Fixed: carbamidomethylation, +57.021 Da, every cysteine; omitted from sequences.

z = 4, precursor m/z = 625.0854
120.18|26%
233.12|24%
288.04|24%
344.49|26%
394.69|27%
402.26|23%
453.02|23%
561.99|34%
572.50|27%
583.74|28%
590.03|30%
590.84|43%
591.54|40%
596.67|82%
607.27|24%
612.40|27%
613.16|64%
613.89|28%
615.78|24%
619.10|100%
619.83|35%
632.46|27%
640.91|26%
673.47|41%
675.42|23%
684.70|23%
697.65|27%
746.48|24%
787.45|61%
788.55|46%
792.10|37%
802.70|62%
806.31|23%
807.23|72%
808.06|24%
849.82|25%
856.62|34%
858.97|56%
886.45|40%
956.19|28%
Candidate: AGHPDLPVVMISGHGNIETAVAAIK [99%]
Chemical formula: C110H181N31O33S; Error: -1.4 ppm; Bond coverage: 11 of 24; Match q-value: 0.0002; Organism: Methylorubrum extorquens; Measured neutral mass: 2496.312 Da
Explained peaks: y(4) (402.26); y(6) +AV (572.50); y(7) +T (673.47); y(8) +E (802.70); y(12)^2 (612.40); y(13)^2 +G (640.91); y(14)^2 +S (684.70); y(16)^2 +MI (806.31); b(6) (591.54); b(8) +PV (787.45); b(8)^2 (394.69); b(9) +V (886.45); b(16)^2 (792.10); y(14)-18^2 (675.42); b(14)-18^2 (697.65)

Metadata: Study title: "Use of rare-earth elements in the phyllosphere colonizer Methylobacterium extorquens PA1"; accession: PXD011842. Derived from Methylorubrum extorquens PA1. The digest was prepared with trypsin. Fragment spectra were generated by HCD and measured on Orbitrap Fusion. Fragments were measured at unit resolution, so match them within 0.5 m/z.